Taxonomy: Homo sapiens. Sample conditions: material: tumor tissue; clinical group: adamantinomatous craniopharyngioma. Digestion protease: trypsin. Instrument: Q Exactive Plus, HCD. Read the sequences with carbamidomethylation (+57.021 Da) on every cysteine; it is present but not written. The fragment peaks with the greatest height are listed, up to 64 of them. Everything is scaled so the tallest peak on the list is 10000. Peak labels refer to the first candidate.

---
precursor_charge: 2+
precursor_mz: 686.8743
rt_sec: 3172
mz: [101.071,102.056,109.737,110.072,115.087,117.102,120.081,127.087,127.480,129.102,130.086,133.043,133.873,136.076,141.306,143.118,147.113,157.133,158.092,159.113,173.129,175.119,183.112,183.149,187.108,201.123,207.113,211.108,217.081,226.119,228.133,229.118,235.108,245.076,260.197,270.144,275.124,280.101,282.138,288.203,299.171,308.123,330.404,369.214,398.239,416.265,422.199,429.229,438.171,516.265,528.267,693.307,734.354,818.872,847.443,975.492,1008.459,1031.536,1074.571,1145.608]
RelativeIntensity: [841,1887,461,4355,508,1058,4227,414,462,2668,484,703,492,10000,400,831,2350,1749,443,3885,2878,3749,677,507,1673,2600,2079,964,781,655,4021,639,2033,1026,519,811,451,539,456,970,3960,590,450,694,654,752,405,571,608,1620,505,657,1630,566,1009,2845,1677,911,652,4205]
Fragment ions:
* 175.119 = y1
* 288.203 = y2
* 734.354 = y6
* 847.443 = y7
* 1074.571 = y9
* 1145.608 = y10
* 228.133 = b2
* 299.171 = b3
* 398.239 = b4
* 158.092 = y1-NH3
* 211.108 = b2-NH3
* 101.071 = Q immonium
* 133.043 = C(cam) immonium
Plausible peptides:
* VQAVQLCQSALR - 0.99
Modified residues: only the fixed ones
Calculated monoisotopic mass: 1371.7293 Da
Cleavages seen: 7 of 11
Source protein: Nesprin-1 (SYNE1, Q8NF91)
Precursor neutral mass: 1371.734 Da
Residues whose order the peaks leave open: V1-Q2, C7-A10